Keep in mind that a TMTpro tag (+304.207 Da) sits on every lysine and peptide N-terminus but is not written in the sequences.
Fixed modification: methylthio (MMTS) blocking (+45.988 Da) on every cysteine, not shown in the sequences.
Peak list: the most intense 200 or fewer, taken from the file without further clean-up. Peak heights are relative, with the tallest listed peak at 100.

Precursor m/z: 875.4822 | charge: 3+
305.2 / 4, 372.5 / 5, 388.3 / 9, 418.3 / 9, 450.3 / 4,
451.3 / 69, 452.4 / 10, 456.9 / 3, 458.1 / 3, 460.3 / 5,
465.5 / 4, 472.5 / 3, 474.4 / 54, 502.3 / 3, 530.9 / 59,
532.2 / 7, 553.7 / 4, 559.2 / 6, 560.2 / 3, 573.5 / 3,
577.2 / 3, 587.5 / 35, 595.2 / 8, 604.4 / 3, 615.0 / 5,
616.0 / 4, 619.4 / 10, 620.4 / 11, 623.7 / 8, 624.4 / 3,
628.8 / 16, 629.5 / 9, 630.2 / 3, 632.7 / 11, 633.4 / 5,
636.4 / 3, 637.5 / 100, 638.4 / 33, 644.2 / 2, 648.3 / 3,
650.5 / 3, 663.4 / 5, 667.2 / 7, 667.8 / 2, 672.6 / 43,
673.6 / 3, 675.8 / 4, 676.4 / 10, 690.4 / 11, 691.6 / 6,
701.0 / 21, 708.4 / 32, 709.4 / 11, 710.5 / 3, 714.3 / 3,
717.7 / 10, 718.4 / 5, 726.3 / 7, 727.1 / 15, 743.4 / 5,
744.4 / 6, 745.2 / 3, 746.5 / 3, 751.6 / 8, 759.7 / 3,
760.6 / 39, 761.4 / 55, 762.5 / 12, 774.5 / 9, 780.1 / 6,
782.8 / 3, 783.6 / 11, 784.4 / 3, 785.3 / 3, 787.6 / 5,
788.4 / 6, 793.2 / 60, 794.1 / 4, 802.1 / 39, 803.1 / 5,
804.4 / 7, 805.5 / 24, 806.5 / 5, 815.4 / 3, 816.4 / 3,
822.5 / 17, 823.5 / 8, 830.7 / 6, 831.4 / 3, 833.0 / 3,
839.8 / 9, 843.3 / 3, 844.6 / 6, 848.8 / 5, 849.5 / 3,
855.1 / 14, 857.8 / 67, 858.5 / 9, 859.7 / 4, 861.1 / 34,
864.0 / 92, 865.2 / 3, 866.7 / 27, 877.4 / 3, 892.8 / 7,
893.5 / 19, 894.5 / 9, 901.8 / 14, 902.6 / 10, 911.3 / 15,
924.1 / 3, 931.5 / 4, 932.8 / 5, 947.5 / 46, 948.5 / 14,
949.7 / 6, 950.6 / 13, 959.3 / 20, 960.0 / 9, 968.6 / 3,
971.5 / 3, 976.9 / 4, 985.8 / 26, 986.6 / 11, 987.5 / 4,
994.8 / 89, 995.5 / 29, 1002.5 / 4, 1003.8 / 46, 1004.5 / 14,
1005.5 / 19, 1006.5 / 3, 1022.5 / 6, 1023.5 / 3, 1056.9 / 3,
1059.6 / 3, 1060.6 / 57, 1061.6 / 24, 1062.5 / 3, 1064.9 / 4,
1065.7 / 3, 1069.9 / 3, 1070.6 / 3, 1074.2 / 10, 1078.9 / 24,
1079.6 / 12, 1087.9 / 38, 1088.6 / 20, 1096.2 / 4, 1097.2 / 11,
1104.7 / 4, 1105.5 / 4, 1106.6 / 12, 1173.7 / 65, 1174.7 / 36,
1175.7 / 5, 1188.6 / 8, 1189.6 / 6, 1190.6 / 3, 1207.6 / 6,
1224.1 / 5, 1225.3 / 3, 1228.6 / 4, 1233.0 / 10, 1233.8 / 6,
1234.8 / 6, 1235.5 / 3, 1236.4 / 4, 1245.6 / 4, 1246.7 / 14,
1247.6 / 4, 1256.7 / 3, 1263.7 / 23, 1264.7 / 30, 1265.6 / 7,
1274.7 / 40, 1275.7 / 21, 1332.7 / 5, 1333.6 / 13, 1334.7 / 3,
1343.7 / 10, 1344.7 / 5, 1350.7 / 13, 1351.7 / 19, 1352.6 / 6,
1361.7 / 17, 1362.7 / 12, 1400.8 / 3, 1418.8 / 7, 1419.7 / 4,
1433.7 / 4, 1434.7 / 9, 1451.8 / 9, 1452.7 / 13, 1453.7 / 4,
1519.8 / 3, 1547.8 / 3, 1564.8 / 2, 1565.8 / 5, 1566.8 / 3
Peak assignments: b1 = 418.3, y1 = 451.3, y1 13C = 452.4, b5++ = 474.4, b6++ = 530.9, b2 = 532.2, b7++ = 587.5, y2-H2O = 619.4, b3 = 633.4, y2 = 637.5, y2 13C = 638.4, b9-H2O++ = 672.6, y3-H2O = 690.4, y3-H2O 13C = 691.6, b10-H2O++ = 701.0, y3 = 708.4, y3 13C = 709.4, b11-H2O++ = 751.6, b11++ = 760.6, b4 = 761.4, b4 13C = 762.5, b12-H2O++ = 793.2, b12++ = 802.1, y4-NH3 = 805.5, y4-NH3 13C = 806.5, y4 = 822.5, y4 13C = 823.5, y13++ = 839.8, b13++ = 866.7, y5 = 893.5, y5 13C = 894.5, b5 = 947.5, b5 13C = 948.5, b15++ = 959.3, b16++ = 994.8, y6-H2O = 1004.5, y6-NH3 = 1005.5, y6-NH3 13C = 1006.5, y6 = 1022.5, y6 13C = 1023.5, b6 = 1060.6, b6 13C = 1061.6, b17++ = 1087.9, y7-NH3 = 1088.6, y7 = 1105.5, b7 = 1173.7, b7 13C = 1174.7, y9-NH3 or a8 = 1246.7, b8-H2O = 1256.7, y9 = 1263.7, b8 = 1274.7, b8 13C = 1275.7, y10-NH3 = 1333.6, y10-NH3 13C = 1334.7, b9-H2O = 1343.7, y10 = 1350.7, b9 = 1361.7, b9 13C = 1362.7, b10 = 1418.8, b10 13C = 1419.7, y11-NH3 = 1434.7, y11 = 1451.8, b11 = 1519.8, y12 = 1564.8
Best hit: INTQWLLTSGTT(-h2o)EANAWK
How sure: uncertain
Lower-ranked matches: INTQWLLTSGT(-h2o)TEANAWK, outside chance; INTQWLLT(-h2o)SGTTEANAWK, outside chance; INTQWLLTS(-h2o)GTTEANAWK, outside chance
The fragments leave the site open.
Protein's organism: Streptomyces avidinii
Precursor neutral mass: 2623.425 Da

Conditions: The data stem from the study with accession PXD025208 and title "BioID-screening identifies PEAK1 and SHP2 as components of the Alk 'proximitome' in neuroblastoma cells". The sample was sourced from Homo sapiens. Recorded for this sample: strain: neuroblastoma cell line expressing inducible ALK-BirA*; material: cells; extract: streptavidin pull-down of biotinylated proteins. The digesting enzyme was trypsin. Mass spectrometer: Orbitrap Fusion Lumos. Fragmentation method: CID. Fragment masses are of low resolution, good to about 0.5 m/z.